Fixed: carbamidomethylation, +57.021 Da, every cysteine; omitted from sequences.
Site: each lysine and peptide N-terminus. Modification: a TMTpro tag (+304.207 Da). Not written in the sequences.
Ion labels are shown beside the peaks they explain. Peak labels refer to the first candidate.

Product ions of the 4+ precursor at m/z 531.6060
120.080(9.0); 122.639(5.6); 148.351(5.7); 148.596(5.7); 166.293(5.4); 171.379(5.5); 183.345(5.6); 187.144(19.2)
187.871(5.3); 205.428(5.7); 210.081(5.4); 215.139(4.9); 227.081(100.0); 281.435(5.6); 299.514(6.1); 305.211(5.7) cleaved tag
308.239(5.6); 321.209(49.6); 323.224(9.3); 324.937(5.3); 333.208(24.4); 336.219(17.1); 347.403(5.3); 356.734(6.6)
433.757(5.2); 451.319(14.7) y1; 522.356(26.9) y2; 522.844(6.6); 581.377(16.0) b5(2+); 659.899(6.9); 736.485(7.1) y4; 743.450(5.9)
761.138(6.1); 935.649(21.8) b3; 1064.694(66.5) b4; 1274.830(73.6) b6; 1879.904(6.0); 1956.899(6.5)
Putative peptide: KVVEPLITLAK
Match probability: 0.99
Could also be: none
Modifications: only the fixed ones
Molecular formula: C81[13C]21H178N16[15N]6O24
Error: +1.8 ppm
Share of listed intensity explained: 39%
Bond coverage: 7 of 10
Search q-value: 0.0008
Observed mass: 2122.395 Da
Residues the ladder does not order: K1-V3, T8-L9

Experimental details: For digestion, trypsin was used. Data were collected on Orbitrap Exploris 480. Peaks come from MaxQuant's processed lists, in which most multiply charged fragments are given as 1+.